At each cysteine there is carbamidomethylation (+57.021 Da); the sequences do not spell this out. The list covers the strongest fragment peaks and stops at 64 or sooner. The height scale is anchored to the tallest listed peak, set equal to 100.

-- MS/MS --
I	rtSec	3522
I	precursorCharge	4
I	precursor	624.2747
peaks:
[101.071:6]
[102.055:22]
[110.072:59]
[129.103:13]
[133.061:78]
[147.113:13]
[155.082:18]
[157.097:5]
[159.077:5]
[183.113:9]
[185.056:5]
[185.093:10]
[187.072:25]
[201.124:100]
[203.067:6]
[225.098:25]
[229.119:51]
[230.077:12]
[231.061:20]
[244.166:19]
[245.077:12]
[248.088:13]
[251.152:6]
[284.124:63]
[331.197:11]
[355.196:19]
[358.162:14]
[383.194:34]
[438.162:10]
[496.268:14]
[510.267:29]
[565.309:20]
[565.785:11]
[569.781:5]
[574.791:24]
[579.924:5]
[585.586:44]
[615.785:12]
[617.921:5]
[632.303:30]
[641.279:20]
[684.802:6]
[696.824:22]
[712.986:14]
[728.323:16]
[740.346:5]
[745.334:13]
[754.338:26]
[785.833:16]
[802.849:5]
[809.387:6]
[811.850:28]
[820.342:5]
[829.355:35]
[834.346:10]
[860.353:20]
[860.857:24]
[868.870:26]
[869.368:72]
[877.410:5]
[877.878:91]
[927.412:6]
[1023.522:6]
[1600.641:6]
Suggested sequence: DLEPGEVPSDSDDDSENKPHSPK
Conf.: 0.99
Alternatives: nothing close
Molecular formula: C102H156N28O45
Calculated monoisotopic mass: 2493.0779 Da
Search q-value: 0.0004
Observed mass: 2493.070 Da
Stretches of unproven order: D1-L2, P4-E6, S15-K18, P19-H20
Explained peaks: y1 147.113, y2 244.166, y3 331.197, y5 565.309, y9 1023.522, y10(2+) 569.781, y12(2+) 684.802, y13(2+) 728.323, y14(2+) 785.833, y15(2+) 829.355, y16(2+) 877.878, y16(3+) 585.586, y17(2+) 927.412, y20(3+) 712.986, b2 229.119, b3 358.162, b6 641.279, b7 740.346, y1-H2O 129.103, y3-H2O(2+) 157.097, y15-H2O(2+) 820.342, y16-H2O(2+) 868.870, y16-NH3(2+) 869.368, a2 201.124, internal PG 155.082, internal GE-CO 159.077, internal SD-H2O 185.056, internal PS 185.093, internal GE 187.072, internal SD 203.067, internal HS 225.098, internal DD 231.061, internal EPG 284.124, internal PGEV 383.194, Imm-E 102.055, Imm-H 110.072

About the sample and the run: The sample: organism: Gallus gallus; fraction: high-pH fraction 7. Digestion: trypsin. MS2 spectra: HCD, acquired on Q Exactive.